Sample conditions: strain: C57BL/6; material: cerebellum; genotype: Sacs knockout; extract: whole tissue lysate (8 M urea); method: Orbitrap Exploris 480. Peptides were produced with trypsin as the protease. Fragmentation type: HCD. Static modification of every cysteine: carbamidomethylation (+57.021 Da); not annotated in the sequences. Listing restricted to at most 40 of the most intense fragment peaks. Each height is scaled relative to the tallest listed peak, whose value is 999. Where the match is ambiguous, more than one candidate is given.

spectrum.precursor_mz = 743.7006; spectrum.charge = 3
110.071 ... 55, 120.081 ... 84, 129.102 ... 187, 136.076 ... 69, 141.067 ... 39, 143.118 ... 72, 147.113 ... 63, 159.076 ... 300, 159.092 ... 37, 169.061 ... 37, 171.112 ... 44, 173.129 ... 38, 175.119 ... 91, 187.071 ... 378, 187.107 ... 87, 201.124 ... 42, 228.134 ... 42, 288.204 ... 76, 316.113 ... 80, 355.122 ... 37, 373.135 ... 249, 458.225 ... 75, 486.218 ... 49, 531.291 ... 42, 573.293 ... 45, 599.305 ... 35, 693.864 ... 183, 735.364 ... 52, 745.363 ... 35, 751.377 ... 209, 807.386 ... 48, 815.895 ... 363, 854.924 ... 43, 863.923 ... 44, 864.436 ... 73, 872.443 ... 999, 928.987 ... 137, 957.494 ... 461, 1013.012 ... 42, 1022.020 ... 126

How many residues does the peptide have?
Residues: 20.

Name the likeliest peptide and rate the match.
{"DAEGILEDLQSYRGAGHEIR": "high, 99%"}

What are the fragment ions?
872.443 (y15^2); 957.494 (y17^2); 187.071 (b2); 815.895 (y14^2); 159.076 (a2); 373.135 (b4); 751.377 (y13^2); 693.864 (y12^2); 928.987 (y16^2); 1022.020 (y18^2); 175.119 (y1); 316.113 (b3); 288.204 (y2); 458.225 (a5); 143.118 (int(GI-28)); 136.076 (imm Y); 110.071 (imm H); 486.218 (b5); 807.386 (y14-17^2); 573.293 (y10^2); 171.112 (int(GI)); 863.923 (y15-17^2); 1013.012 (y18-18^2); 355.122 (b4-18); 169.061 (b2-18); 599.305 (b6)

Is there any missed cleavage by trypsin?
1 left uncut: after R13.

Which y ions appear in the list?
y1, y2, y10, y12, y13, y14, y15, y16, y17 and y18.

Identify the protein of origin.
CYFIP-related Rac1 interactor B (CYRIB, Q9NUQ9, Homo sapiens), residues 45 to 64; number of other genes with the same peptide: 1.

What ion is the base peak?
m/z 872.443 corresponds to y15^2, i.e. the last 15 residues (LEDLQSYRGAGHEIR), charge 2+.